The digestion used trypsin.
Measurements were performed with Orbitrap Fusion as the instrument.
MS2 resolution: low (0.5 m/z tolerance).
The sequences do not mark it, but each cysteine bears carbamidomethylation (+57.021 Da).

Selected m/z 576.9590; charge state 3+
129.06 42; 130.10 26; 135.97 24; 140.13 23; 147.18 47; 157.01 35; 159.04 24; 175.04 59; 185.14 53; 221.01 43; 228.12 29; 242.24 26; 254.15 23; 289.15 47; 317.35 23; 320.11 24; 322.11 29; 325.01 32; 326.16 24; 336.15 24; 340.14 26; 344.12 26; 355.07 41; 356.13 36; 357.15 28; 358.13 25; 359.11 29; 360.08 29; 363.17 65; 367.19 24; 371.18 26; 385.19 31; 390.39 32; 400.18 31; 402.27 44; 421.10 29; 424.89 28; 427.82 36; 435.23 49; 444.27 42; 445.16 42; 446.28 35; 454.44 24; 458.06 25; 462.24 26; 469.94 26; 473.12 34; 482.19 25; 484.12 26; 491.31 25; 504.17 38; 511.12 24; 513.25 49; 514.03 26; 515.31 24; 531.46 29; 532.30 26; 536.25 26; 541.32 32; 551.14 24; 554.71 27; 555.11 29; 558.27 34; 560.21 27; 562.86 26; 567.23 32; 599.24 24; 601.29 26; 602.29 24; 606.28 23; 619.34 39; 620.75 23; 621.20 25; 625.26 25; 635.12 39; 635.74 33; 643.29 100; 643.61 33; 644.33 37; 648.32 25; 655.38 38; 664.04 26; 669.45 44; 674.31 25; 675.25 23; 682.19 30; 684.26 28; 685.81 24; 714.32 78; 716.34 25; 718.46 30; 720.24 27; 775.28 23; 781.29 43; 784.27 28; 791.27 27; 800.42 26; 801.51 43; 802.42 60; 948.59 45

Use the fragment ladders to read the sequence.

The precursor ion (m/z 576.9590, charge 3+) has a neutral mass of 1727.855 Da.

The y series is read from the C-terminus and starts from water plus a proton (19.018):
y1 147.18: +128.16 = K/Q
y3 289.15: +141.97 = possibly A + A
y4 402.27: +113.12 = L/I
y6 643.29: +241.02 = tentatively K/Q + L/I, order unknown
y7 714.32: +71.03 = A
y8 801.51: +87.19 = S
y9 948.59: +147.08 = F
From the end of the y ladder to the whole peptide (MH+): 780.27 = a stretch of undetermined residues

We read the b series from the N-terminus, starting from a proton (1.007):
b(n) 462.24: +461.23 = a stretch of undetermined residues
b(n) 625.26: +163.02 = Y
b(n) 682.19: +56.93 = G
b(n) 781.29: +99.10 = V

So far the sequence reads [461.23]YGVFSA[241.02]L[141.97](K/Q), with masses in place of the unread parts. L is written for L/I.

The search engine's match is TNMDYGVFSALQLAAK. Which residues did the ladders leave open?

Gap 461.23 -> TNMD (461.158)
Gap 241.02 -> LQ (241.143)
Gap 141.97 -> AA (142.074)
The peptide's calculated mass is 1727.855 Da.

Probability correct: 0.99
Annotation:
| m/z | ion |
|---|---|
| 129.06 | y(1)-H2O |
| 135.97 | immonium Y |
| 147.18 | y(1) |
| 289.15 | y(3) |
| 402.27 | y(4) |
| 462.24 | b(4) |
| 625.26 | b(5) |
| 643.29 | y(6) |
| 682.19 | b(6) |
| 714.32 | y(7) |
| 781.29 | b(7) |
| 801.51 | y(8) |
| 948.59 | y(9) |